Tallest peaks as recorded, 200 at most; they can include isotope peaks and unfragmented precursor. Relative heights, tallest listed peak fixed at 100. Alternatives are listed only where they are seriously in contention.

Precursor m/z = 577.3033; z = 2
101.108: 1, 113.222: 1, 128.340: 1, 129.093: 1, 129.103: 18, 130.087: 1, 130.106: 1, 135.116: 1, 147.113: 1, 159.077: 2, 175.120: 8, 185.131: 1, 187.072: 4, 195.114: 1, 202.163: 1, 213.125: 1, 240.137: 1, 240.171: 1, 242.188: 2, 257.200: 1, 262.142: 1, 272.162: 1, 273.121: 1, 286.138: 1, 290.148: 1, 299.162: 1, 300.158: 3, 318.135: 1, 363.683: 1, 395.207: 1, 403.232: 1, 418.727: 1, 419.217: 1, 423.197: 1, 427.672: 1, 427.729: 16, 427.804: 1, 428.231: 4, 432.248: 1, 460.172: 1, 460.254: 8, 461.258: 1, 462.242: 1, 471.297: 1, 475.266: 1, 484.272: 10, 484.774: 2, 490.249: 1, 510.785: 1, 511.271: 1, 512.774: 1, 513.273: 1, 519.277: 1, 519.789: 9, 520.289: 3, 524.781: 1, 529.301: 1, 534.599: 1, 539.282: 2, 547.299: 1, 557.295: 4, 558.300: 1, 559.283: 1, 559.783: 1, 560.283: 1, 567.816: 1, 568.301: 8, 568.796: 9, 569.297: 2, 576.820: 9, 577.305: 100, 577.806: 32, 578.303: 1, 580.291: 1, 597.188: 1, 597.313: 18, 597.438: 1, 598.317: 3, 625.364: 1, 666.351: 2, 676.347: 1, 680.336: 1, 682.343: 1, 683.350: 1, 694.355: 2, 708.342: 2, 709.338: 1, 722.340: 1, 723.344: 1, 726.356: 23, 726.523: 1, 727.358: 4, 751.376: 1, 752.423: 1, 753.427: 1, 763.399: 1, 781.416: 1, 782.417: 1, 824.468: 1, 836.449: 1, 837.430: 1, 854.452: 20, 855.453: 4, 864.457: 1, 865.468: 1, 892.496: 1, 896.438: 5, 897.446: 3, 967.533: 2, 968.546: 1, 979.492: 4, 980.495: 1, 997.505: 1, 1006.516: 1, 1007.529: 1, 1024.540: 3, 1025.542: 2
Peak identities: 577.305 prec++, 577.806 prec++ 13C, 726.356 y6+, 854.452 y7+, 597.313 y5+, 427.729 y7++, 484.272 y8++, 568.796 prec-NH3++, 519.789 y9++, 175.120 y1+, 568.301 prec-H2O++, 460.254 y4+, 727.358 y6+ 13C, 428.231 y7++ 13C, 855.453 y7+ 13C, 187.072 b2+, 557.295 b5+, 979.492 b9+, 520.289 y9++ 13C, 598.317 y5+ 13C, 300.158 b3+, 484.774 y8++ 13C, 967.533 y8+, 159.077 a2+, 242.188 int IK, 708.342 y6-H2O+, 694.355 b6+, 539.282 b5-H2O+, 569.297 prec-NH3++ 13C, 299.162 y5++, 864.457 b8+, 419.217 y7-NH3++, 980.495 b9+ 13C, 403.232 y3+, 101.108 imm K, 461.258 y4+ 13C, 272.162 a3+, 363.683 y6++, 558.300 b5+ 13C, 837.430 y7-NH3+, 578.303 prec++ 13C2, 418.727 y7-H2O++, 475.266 y8-H2O++, 290.148 y2+, 836.449 y7-H2O+, 510.785 y9-H2O++, 529.301 a5+, 751.376 b7+, 490.249 b9++, 273.121 y2-NH3+, 865.468 b8+ 13C, 185.131 int AI, 395.207 int KEH, 580.291 y5-NH3+, 676.347 b6-H2O+
Putative peptide: DAIKEHGLDR (prob. 99%)
Modifications: none
Explained intensity: 82%
Backbone bonds with an ion: 9 of 9
Protein match: H(2)/formate:CoB-CoM heterodisulfide,ferredoxin reductase subunit A (hdrA, Q6LWL2)
Organism: Methanococcus maripaludis
Observed mass: 1152.592 Da
Probably mixed in: KKDVYSGLDK, charge 2, m/z 576.81; its peaks: 147.113 y1+, 257.200 b2+, 262.142 y2+, 432.248 y4+, 471.297 b4+, 519.277 y5+, 682.343 y6+, 781.416 y7+, 896.438 y8+, 1024.540 y9+

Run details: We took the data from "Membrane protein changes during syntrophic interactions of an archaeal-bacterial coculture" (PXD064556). Organisms in this study: Nitratidesulfovibrio vulgaris str. Hildenborough and Methanococcus maripaludis S2. Conditions of this sample: material: whole cells; medium: CCMA medium, anaerobic, 37 °C; time: stationary phase. Proteins were subjected to digestion with trypsin. Acquisition: HCD on Orbitrap Exploris 480.